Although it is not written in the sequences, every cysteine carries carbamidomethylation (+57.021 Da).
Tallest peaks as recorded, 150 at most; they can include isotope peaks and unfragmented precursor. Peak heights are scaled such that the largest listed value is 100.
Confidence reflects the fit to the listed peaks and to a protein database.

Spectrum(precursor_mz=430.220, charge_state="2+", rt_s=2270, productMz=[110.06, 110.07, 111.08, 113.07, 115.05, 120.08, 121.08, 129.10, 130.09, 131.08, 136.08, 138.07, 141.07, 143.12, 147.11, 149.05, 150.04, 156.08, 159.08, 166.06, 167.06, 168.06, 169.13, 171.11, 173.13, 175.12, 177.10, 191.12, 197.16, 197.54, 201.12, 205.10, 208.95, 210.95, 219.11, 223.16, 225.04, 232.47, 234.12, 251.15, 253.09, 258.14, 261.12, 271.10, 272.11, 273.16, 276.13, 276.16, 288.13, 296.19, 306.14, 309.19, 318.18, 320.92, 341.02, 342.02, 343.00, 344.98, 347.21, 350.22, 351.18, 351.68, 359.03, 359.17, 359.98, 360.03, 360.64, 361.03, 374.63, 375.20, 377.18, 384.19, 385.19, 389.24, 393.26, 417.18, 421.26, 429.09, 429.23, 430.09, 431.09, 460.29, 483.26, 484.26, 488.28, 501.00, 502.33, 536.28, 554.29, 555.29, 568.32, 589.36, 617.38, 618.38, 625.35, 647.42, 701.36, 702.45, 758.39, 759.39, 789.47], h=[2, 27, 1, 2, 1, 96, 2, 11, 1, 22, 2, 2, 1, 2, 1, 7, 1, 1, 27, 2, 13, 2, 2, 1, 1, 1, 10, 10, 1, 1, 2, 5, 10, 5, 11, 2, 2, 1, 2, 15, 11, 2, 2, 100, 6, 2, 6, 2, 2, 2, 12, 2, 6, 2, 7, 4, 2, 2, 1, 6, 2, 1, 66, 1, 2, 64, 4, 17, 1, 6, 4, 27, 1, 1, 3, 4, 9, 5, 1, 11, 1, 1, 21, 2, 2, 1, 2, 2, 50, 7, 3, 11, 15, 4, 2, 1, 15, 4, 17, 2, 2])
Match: TGFAVIHD, probability 99%
Molecular formula: C39H58N10O12
Share of listed intensity explained: 62%
From protein: Cyclin-dependent kinase 4 inhibitor C (CDKN2C, P42773)
Protein's organism: Homo sapiens
Neutral mass: 858.425 Da
Fragment assignments:
H immonium: 110.07
H immonium iso1: 111.08
F immonium: 120.08
F immonium iso1: 121.08
a2: 131.08
b2-H2O: 141.07
int AV-CO: 143.12
b2: 159.08
int AV: 171.11
int GF-CO: 177.10
int FA-CO: 191.12
int GF: 205.10
int FA: 219.11
int IH-CO: 223.16
int IH: 251.15
y2-H2O: 253.09
y2: 271.10
y2 iso1: 272.11
int GFA: 276.13
b3-H2O: 288.13
b3: 306.14
int FAV: 318.18
int VIH: 350.22
y6^2+: 351.18
y6^2+ iso1: 351.68
b4-H2O: 359.17
int GFAV: 375.20
b4: 377.18
y3: 384.19
y3 iso1: 385.19
int AVIH: 421.26
y4: 483.26
y4 iso1: 484.26
y5-H2O: 536.28
y5: 554.29
y5 iso1: 555.29
y6: 701.36
y7: 758.39
y7 iso1: 759.39

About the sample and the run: The origin of the sample is Homo sapiens. Tandem mass spectra were obtained by HCD.